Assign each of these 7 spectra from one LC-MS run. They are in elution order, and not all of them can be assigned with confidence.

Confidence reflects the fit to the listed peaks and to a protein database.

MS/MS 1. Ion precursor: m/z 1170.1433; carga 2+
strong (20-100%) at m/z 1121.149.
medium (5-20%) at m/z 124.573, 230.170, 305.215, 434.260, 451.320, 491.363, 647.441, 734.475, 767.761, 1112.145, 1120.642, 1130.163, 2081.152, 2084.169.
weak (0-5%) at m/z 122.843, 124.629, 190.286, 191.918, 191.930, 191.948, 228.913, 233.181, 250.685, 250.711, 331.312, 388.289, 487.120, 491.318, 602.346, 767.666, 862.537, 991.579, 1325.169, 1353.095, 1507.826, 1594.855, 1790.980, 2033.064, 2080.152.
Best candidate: [+304.2071]-EVS[+79.9663]SK[+304.2071]EEQSPVK[+304.2071] (prob. 0.70); or [+304.2071]-EVSS[+79.9663]K[+304.2071]EEQSPVK[+304.2071] (prob. 0.25)
Observed mass: 2338.272 Da
Interpreted peaks for the leading candidate: 305.215 is intact tag; 434.260 is b1; 451.320 is y1; 602.346 is b3-H3PO4; 647.441 is y3; 734.475 is y4; 862.537 is y5; 991.579 is y6; 1121.149 is prec-H3PO4(2+); 1507.826 is b8-H3PO4; 1594.855 is b9-H3PO4; 1790.980 is b11-H3PO4

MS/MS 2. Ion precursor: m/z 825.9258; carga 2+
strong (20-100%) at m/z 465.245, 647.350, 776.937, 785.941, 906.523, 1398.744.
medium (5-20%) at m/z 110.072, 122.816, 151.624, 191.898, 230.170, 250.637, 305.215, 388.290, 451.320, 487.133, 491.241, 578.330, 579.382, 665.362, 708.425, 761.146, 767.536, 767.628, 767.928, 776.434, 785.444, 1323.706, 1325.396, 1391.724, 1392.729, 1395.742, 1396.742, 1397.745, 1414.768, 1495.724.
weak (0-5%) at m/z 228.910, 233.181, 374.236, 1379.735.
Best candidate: [+304.2071]-C[+57.0215]LS[+79.9663]PTEQK[+304.2071] (prob. 0.98)
Modified residues: a TMTpro tag on the N-terminus, carbamidomethylation on C1, phosphorylation on S3 and a TMTpro tag on K8; Monoisotopic mass: 1649.8345 Da; Precursor mass error: +1.5 ppm; Observed mass: 1649.837 Da
Interpreted peaks: 305.215 is intact tag; 451.320 is y1; 465.245 is b1; 578.330 is b2; 579.382 is y2; 647.350 is b3-H3PO4; 708.425 is y3; 776.937 is prec-H3PO4(2+); 906.523 is y5

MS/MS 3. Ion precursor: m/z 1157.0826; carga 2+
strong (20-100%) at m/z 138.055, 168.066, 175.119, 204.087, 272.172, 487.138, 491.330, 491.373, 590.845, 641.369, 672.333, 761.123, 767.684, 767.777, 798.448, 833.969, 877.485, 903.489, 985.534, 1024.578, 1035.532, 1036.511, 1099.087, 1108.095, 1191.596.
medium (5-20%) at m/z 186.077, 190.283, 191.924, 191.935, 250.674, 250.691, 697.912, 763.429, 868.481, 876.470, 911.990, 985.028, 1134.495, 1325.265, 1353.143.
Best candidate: [+304.2071]-GSSQVGSQS[+79.9663]SPPSPSTGLLR (prob. 0.30); or [+304.2071]-GSSQVGSQSS[+79.9663]PPSPSTGLLR (prob. 0.20); or [+304.2071]-GSSQVGS[+79.9663]QSSPPSPSTGLLR (prob. 0.10)
Observed mass: 2312.151 Da
Interpreted peaks for the leading candidate: 175.119 is y1; 763.429 is b5; 1024.578 is y10; 1035.532 is b8; 1108.095 is prec-H3PO4(2+); 1191.596 is b10-H3PO4

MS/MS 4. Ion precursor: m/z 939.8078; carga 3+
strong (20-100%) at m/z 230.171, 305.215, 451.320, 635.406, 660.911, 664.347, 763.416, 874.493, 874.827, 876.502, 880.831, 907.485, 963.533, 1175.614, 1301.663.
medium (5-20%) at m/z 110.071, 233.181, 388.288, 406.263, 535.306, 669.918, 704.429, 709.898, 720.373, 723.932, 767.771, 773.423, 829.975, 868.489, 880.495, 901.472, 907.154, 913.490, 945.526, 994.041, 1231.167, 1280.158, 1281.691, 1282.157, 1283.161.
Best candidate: [+304.2071]-TEEVLSPDGS[+79.9663]PSK[+304.2071]S[+79.9663]PSK[+304.2071] (prob. 0.90); or [+304.2071]-TEEVLSPDGS[+79.9663]PS[+79.9663]K[+304.2071]SPSK[+304.2071] (prob. 0.05)
Modified residues: a TMTpro tag on the N-terminus, phosphorylation on S10, a TMTpro tag on K13, phosphorylation on S14 and a TMTpro tag on K17; Monoisotopic mass: 2816.4068 Da; Precursor mass error: -1.8 ppm; Observed mass: 2816.402 Da
Interpreted peaks for the leading candidate: 305.215 is intact tag; 406.263 is b1; 451.320 is y1; 535.306 is b2; 635.406 is y3; 660.911 is y7-H3PO4(2+); 664.347 is b3; 704.429 is y4-H3PO4; 709.898 is y7(2+); 763.416 is b4; 876.502 is b5; 907.154 is prec-H3PO4(3+); 945.526 is b6-H2O; 963.533 is b6; 1175.614 is b8; 1301.663 is b10-H3PO4

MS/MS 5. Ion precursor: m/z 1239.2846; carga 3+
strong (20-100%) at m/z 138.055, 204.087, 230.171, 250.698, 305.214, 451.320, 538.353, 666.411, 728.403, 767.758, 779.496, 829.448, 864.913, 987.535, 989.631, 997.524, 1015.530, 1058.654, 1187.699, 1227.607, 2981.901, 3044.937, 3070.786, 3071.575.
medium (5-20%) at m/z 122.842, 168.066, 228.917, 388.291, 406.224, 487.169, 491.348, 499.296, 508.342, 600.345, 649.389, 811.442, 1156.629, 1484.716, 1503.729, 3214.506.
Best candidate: [+304.2071]-GHTQTWPDTSSPEVM[+15.9949]QTQVES[+79.9663]PLLQSK[+304.2071] (prob. 0.99)
Modified residues: a TMTpro tag on the N-terminus, oxidation on M15, phosphorylation on S21 and a TMTpro tag on K27; Monoisotopic mass: 3714.8098 Da; Precursor mass error: +6.0 ppm; Observed mass: 3714.832 Da
Interpreted peaks: 305.214 is intact tag; 406.224 is b5-H2O(2+); 451.320 is y1; 499.296 is b2; 538.353 is y2; 600.345 is b3; 649.389 is y3-NH3; 666.411 is y3; 728.403 is b4; 779.496 is y4; 811.442 is b5-H2O; 829.448 is b5; 864.913 is b13(2+); 987.535 is a6; 989.631 is y6; 997.524 is b6-H2O; 1015.530 is b6; 1058.654 is y7-H3PO4; 1156.629 is y7; 1187.699 is y8-H3PO4; 1227.607 is b8; 1484.716 is b11-H2O

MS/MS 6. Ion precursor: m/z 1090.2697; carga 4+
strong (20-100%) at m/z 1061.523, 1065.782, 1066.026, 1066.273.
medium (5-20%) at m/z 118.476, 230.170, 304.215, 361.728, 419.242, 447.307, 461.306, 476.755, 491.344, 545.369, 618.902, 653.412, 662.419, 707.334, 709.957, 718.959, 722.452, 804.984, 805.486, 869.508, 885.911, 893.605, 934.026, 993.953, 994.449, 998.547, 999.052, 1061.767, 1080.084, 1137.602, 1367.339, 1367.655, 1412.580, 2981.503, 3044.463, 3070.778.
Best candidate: [+304.2071]-GVK[+304.2071]PVFSIGDEEEYDTDEIDSS[+79.9663]SMSDDDRK[+304.2071] (prob. 0.25); or [+304.2071]-GVK[+304.2071]PVFSIGDEEEYDTDEIDS[+79.9663]SSMSDDDRK[+304.2071] (prob. 0.25); or [+304.2071]-GVK[+304.2071]PVFSIGDEEEYDTDEIDSSSMS[+79.9663]DDDRK[+304.2071] (prob. 0.25); or [+304.2071]-GVK[+304.2071]PVFSIGDEEEYDTDEIDSSS[+79.9663]MSDDDRK[+304.2071] (prob. 0.20)
Observed mass: 4357.050 Da
Interpreted peaks for the leading candidate: 304.215 is y2(2+); 361.728 is y3(2+); 419.242 is y4(2+); 447.307 is b3(2+); 461.306 is b2; 476.755 is y5(2+); 545.369 is b5(2+); 618.902 is b6(2+); 653.412 is b7-H2O(2+); 662.419 is b7(2+); 707.334 is y10-H3PO4(2+); 709.957 is b8-H2O(2+); 718.959 is b8(2+); 722.452 is y3; 804.984 is b10(2+); 805.486 is b10(2+) 13C; 869.508 is b11(2+); 885.911 is y13-H3PO4(2+); 893.605 is b3; 934.026 is b12(2+); 993.953 is y15-H3PO4(2+); 994.449 is y15-H3PO4(2+) 13C; 998.547 is b13(2+); 999.052 is b13(2+) 13C; 1065.782 is prec-H3PO4(4+); 1066.026 is prec-H3PO4(4+) 13C; 1066.273 is prec-H3PO4(4+) 13C2; 1080.084 is b14(2+); 1137.602 is b15(2+); 1412.580 is y22-H3PO4(2+)

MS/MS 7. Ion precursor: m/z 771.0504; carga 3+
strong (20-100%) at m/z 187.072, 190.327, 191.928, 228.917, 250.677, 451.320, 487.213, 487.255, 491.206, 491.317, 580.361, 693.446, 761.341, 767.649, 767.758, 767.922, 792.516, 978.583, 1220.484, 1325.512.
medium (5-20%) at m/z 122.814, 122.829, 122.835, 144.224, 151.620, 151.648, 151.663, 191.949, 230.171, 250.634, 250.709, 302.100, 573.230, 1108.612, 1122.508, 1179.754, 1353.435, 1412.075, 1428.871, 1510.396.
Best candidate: [+304.2071]-SSWS[+79.9663]SDEGIGEVLEK[+304.2071] (prob. 0.30); or [+304.2071]-SSWSS[+79.9663]DEGIGEVLEK[+304.2071] (prob. 0.25); or [+304.2071]-SS[+79.9663]WSSDEGIGEVLEK[+304.2071] (prob. 0.25); or [+304.2071]-S[+79.9663]SWSSDEGIGEVLEK[+304.2071] (prob. 0.15)
Observed mass: 2310.129 Da
Interpreted peaks for the leading candidate: 302.100 is internal DEG; 451.320 is y1; 580.361 is y2; 693.446 is y3; 792.516 is y4; 978.583 is y6; 1122.508 is b8-H3PO4; 1220.484 is b8

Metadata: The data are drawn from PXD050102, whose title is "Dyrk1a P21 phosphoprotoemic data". Taxon: Mus musculus. Sample conditions: material: whole brain; time: postnatal day 21; extract: phosphopeptide immunoaffinity enrichment. The digesting enzyme was trypsin. The peptide ions were fragmented by HCD; the mass spectrometer was Orbitrap Fusion.